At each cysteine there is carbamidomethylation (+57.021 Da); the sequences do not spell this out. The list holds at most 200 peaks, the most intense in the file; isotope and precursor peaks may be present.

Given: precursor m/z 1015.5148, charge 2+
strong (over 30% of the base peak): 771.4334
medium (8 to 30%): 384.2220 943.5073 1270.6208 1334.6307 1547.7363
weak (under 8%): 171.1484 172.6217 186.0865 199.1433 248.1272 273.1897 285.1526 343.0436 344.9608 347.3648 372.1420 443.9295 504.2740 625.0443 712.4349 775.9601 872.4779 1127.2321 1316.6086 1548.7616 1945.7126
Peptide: VVGQVNVEM(ox)DATPGIDLTR
Probability correct: 90%
Modified residues: oxidation on M9
Theoretical neutral mass: 2029.0150 Da
Intensity explained: 76%
Bonds covered: 8 of 18
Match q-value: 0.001
Protein's organism: Homo sapiens
Measured neutral mass: 2029.015 Da
Specificity: one end was not made by the enzyme
Ions assigned:
- 504.2740: y4
- 771.4334: y7
- 872.4779: y8
- 943.5073: y9
- 1334.6307: y12
- 1547.7363: y14
- 199.1433: b2
- 384.2220: b4
- 1270.6208: y12-CH4SO
- 1316.6086: y12-H2O
- 171.1484: a2
- 186.0865: GQ internal
- 285.1526: VGQ internal

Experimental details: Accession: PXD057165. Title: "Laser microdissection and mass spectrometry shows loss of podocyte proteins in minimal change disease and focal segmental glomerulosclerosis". The specimen is from Homo sapiens. Observational proteomic study comparing podocyte proteins in laser-microdissected glomeruli from kidney biopsies of adults with minimal change disease and primary focal segmental glomerulosclerosis against membranous nephropathy (proteinuric control) and time-zero kidney transplant biopsies (nonproteinuric control). Each case was processed and analysed separately by label-free LC-MS/MS. Sample details: material: kidney glomeruli (laser-microdissected, FFPE biopsy); clinical group: membranous nephropathy. The digestion used trypsin. Measurements were performed with Q Exactive as the instrument.